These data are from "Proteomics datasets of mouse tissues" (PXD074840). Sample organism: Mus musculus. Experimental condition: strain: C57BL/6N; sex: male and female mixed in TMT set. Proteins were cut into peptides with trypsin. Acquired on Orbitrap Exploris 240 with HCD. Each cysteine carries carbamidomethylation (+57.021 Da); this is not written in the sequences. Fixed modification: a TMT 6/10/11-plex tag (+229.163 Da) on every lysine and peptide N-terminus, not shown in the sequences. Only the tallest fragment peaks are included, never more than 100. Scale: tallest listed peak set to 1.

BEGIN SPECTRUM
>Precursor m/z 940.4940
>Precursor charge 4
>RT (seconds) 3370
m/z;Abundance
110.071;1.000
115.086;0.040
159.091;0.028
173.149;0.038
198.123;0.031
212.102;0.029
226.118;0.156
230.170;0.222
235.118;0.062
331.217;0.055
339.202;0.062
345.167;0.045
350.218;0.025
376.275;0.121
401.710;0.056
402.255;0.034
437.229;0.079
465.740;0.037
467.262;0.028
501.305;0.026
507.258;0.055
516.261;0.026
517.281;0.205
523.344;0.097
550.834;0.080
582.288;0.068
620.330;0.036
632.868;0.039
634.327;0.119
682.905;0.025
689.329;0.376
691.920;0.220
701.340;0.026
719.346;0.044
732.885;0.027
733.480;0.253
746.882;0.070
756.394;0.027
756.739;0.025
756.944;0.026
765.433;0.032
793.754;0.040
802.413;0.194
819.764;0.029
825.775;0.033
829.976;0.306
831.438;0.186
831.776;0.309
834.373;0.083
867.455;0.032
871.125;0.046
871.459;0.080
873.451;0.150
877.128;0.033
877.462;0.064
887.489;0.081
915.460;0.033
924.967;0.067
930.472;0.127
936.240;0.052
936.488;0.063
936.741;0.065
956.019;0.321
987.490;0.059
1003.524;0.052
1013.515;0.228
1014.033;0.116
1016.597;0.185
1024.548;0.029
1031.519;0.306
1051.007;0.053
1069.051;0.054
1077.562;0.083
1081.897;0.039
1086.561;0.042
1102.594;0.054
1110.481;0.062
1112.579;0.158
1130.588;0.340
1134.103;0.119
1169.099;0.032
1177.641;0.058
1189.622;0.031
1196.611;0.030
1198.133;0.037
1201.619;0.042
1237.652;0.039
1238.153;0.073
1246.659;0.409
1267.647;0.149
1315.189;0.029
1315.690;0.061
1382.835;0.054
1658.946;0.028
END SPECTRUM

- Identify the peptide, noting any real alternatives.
  TADGDLAGTVHPQLQDHDFEPLRPGEPIFK (confidence 99%)

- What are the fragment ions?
  - Imm-H, 110.071
- int. PQ-CO, 198.123
- int. PQ, 226.118
- whole tag, 230.170
- int. HP, 235.118
- b1, 331.217
- int. PQL, 339.202
- y1, 376.275
- b2, 402.255
- int. PQLQ, 467.262
- b3, 517.281
- y2, 523.344
- int. PQLQD, 582.288
- b11²⁺, 634.327
- b5, 689.329
- y10²⁺, 691.920
- int. PQLQDH, 719.346
- y4, 733.480
- b13²⁺, 746.882
- b6, 802.413
- y12²⁺, 829.976
- y19³⁺, 831.438
- y19³⁺ 13C, 831.776
- b15²⁺, 867.455
- b7, 873.451
- y20³⁺, 877.128
- y20³⁺ 13C, 877.462
- y13²⁺, 887.489
- b16²⁺, 924.967
- b8, 930.472
- prec-NH3⁴⁺, 936.240
- prec-NH3⁴⁺ 13C, 936.488
- prec-NH3⁴⁺ 13C2, 936.741
- y14²⁺, 956.019
- a9, 1003.524
- y7, 1016.597
- b9, 1031.519
- b18²⁺, 1051.007
- y16-NH3²⁺, 1069.051
- y16²⁺, 1077.562
- a10, 1102.594
- b10-H2O, 1112.579
- b10, 1130.588
- y17²⁺, 1134.103
- y18-NH3²⁺, 1189.622
- y18²⁺, 1198.133
- y19-H2O²⁺, 1237.652
- y19-NH3²⁺, 1238.153
- y19²⁺, 1246.659
- b11, 1267.647
- y20²⁺, 1315.189
- y20²⁺ 13C, 1315.690
- y10, 1382.835
- y12, 1658.946